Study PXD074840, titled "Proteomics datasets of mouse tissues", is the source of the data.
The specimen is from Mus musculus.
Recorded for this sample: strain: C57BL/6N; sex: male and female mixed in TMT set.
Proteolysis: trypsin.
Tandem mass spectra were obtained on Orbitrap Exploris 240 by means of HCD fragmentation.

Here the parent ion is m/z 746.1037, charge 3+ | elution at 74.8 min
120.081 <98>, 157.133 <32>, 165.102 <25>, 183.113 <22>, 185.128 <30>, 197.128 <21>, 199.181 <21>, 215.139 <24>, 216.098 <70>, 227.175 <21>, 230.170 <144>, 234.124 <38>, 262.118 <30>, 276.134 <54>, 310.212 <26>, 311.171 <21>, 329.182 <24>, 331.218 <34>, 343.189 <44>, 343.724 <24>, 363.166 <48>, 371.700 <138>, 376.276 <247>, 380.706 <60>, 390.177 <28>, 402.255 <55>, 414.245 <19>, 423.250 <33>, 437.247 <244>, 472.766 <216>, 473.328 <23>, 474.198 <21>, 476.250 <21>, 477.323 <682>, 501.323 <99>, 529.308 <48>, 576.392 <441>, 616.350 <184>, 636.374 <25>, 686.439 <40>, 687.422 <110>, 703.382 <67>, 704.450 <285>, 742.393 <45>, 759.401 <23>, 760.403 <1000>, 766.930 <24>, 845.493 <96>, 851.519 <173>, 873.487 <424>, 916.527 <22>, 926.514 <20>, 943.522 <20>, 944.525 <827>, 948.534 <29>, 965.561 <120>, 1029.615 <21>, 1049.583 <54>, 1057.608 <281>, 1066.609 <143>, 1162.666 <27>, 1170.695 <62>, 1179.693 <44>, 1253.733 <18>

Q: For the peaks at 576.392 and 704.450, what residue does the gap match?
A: The interval measures 128.058 and matches glutamine (Q), residue mass 128.059.

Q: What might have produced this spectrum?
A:
1) (+229.16)-TAVDSGIALLTNFQVTK(+229.16)	near certain

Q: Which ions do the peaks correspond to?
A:
376.276 → y_1+
477.323 → y_2+
576.392 → y_3+
704.450 → y_4+
851.519 → y_5+
965.561 → y_6+
1066.609 → y_7+
1179.693 → y_8+
331.218 → b_1+
402.255 → b_2+
501.323 → b_3+
616.350 → b_4+
703.382 → b_5+
760.403 → b_6+
873.487 → b_7+
944.525 → b_8+
1057.608 → b_9+
1170.695 → b_10+
686.439 → y_4-H2O+
687.422 → y_4-NH3+
343.724 → y_4-H2O++
948.534 → y_6-NH3+
1049.583 → y_7-NH3+
1162.666 → y_8-NH3+
742.393 → b_6-H2O+
926.514 → b_8-H2O+
1253.733 → b_11-H2O+
473.328 → a_3+
845.493 → a_7+
916.527 → a_8+
1029.615 → a_9+
157.133 → int IA-CO
185.128 → int IA
197.128 → int LT-H2O
199.181 → int LL-CO
215.139 → int LT
216.098 → int TN
227.175 → int LL
234.124 → int NF-CO
262.118 → int NF
276.134 → int FQ
311.171 → int LTN-H2O
329.182 → int LTN
363.166 → int TNF
390.177 → int NFQ
476.250 → int LTNF
120.081 → Imm-F
230.170 → tag ion

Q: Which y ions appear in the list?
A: y1, y2, y3, y4, y5, y6, y7 and y8.

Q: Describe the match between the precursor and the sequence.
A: The m/z calculates to 746.1033, so the error is +0.6 ppm.

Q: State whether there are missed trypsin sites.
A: Missed cleavages: none.